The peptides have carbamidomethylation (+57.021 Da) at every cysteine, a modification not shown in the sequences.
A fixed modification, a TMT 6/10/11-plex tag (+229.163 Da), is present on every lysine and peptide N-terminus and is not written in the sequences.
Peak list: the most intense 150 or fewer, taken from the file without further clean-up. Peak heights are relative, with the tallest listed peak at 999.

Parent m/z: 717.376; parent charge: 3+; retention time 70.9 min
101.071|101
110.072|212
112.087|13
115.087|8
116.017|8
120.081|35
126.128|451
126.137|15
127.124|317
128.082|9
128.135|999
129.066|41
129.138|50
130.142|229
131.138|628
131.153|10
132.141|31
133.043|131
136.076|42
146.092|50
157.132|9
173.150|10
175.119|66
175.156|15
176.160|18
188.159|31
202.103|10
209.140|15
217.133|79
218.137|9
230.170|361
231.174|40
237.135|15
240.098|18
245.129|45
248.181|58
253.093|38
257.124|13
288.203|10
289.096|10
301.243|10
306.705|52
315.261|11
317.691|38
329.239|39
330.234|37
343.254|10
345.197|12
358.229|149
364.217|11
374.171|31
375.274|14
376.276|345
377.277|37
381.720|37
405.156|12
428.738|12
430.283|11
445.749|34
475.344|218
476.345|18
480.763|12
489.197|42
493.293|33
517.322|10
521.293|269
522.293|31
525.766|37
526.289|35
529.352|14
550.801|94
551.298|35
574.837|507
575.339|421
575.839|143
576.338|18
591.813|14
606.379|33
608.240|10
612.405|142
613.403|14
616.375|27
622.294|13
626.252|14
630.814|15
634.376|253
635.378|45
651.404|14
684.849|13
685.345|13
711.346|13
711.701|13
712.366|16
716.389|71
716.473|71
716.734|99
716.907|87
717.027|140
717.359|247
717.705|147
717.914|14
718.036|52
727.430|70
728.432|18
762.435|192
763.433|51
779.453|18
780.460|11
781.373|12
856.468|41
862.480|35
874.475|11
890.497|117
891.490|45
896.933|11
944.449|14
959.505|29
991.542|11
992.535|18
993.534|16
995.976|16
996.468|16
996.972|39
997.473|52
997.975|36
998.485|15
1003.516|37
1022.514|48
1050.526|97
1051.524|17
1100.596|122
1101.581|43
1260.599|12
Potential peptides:
1. QYLQQCPFEDHVK: near certain
Modified residues: only the fixed ones | Formula: C91[13C]8H150N22[15N]2O27S | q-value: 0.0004 | Termini: one end was not made by the enzyme
Interpreted peaks: 101.071 immonium Q; 110.072 immonium H; 120.081 immonium F; 126.128 tag reporter; 127.124 tag reporter; 128.135 tag reporter; 129.138 tag reporter; 130.142 tag reporter; 131.138 tag reporter; 132.141 tag reporter isotope; 133.043 immonium C(cam); 136.076 immonium Y; 209.140 int. HV-CO; 217.133 int. PF-CO; 218.137 int. PF-CO isotope; 230.170 intact tag; 231.174 intact tag isotope; 237.135 int. HV; 245.129 int. PF; 253.093 int. DH; 257.124 int. QQ; 289.096 int. QC; 306.705 y3 2+; 330.234 a1; 358.229 b1; 364.217 y4 2+; 374.171 int. PFE; 376.276 y1; 377.277 y1 isotope; 428.738 y5 2+; 475.344 y2; 476.345 y2 isotope; 489.197 int. PFED; 493.293 a2; 521.293 b2; 522.293 b2 isotope; 550.801 y7 2+; 551.298 y7 2+ isotope; 606.379 a3; 612.405 y3; 613.403 y3 isotope; 626.252 int. PFEDH; 630.814 y8 2+; 634.376 b3; 635.378 b3 isotope; 711.701 p-NH3 3+; 727.430 y4; 728.432 y4 isotope; 762.435 b4; 763.433 b4 isotope; 856.468 y5; 890.497 b5; 1050.526 b6; 1051.524 b6 isotope; 1100.596 y7

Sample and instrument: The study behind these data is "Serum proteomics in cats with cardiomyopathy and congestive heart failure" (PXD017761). The material is from Felis catus. Sample details: material: serum. Digested with trypsin. Tandem mass spectra were obtained on Q Exactive.